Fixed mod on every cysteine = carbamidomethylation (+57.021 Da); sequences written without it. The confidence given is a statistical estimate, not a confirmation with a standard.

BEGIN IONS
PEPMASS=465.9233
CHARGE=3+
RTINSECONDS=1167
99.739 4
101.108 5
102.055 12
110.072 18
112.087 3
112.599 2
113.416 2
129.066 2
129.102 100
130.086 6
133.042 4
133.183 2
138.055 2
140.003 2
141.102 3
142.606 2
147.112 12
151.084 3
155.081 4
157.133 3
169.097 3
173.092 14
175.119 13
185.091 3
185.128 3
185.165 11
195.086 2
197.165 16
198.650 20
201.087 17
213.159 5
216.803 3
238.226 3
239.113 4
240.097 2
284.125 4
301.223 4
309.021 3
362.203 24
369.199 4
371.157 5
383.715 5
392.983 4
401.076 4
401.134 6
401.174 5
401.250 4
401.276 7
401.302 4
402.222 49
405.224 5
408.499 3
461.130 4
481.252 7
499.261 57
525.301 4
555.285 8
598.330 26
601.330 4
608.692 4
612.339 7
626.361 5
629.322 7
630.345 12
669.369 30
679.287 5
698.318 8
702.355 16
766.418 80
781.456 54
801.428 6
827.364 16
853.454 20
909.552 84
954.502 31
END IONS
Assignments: 147.112 [y1 +K], 362.203 [y4 +GGT], 499.261 [y5 +H], 598.330 [y6 +V], 669.369 [y7 +A], 766.418 [y8 +P], 383.715 [y8^2], 853.454 [y9 +S], 954.502 [y10 +T], 630.345 [b6], 129.102 [y1-H2O], 130.086 [y1-NH3], 173.092 [y4-NH3^2], 481.252 [y5-H2O], 525.301 [b5-H2O], 612.339 [b6-H2O], 101.108 [a1], 405.224 [internal PAVH], 102.055 [E immonium], 110.072 [H immonium]
Call: KIAETSPAVHGGTK
Assignment confidence: near certain
Close rivals: none close
Molecular formula: C60H102N18O20
Calculated mass: 1394.7518 Da
Backbone bonds with an ion: 8 of 13
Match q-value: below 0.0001
From protein: Tubulin polymerization-promoting protein (A0A3Q0KVG0)

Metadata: Organism(s): Schistosoma mansoni. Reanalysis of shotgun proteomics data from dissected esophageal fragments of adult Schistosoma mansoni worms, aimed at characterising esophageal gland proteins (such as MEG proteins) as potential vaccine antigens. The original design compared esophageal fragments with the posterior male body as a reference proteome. Experimental condition: material: esophageal fragment of adult worm; time: adult, 45 days after mouse infection. The digestion used trypsin. Spectra were acquired on Q Exactive HF.